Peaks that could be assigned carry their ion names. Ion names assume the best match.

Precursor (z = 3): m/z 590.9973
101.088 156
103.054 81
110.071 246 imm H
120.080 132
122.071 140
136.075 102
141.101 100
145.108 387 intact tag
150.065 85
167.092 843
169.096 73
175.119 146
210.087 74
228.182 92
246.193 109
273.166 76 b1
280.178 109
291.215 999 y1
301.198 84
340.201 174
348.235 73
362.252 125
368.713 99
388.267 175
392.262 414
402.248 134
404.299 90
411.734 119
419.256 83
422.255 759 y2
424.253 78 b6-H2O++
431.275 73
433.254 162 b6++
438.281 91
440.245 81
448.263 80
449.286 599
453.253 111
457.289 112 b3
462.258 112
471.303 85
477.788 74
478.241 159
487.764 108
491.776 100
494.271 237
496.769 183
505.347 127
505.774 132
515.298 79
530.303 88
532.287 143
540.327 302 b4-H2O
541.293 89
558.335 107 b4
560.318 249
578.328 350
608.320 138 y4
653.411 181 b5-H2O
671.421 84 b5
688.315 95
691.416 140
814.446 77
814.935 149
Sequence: [+144.1021]-QIATLH[+57.0215]AQVADMK[+144.1021] - fairly high, 90%
PTMs: an iTRAQ 4-plex tag on the N-terminus, carbamidomethylation on H6 and an iTRAQ 4-plex tag on K13 | Elemental formula: C71[13C]6H131N21[15N]2O22S | Precursor mass error: -0.1 ppm | Bonds covered: 8 of 12 | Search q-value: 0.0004 | From protein: Myosin-9 (MYH9, P35579) | Order not shown by the fragments: I2-A3, A7-V9, A10-D11

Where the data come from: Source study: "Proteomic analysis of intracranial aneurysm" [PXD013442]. Organism of origin: Homo sapiens. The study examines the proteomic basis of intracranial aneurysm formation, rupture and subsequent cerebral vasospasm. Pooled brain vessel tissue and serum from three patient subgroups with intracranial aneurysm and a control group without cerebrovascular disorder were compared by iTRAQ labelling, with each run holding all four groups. Experimental condition: material: brain vessel tissue; groups in itraq mix: control and three intracranial aneurysm subgroups (pooled). Digested with trypsin. Fragmentation: HCD; instrument: LTQ Orbitrap.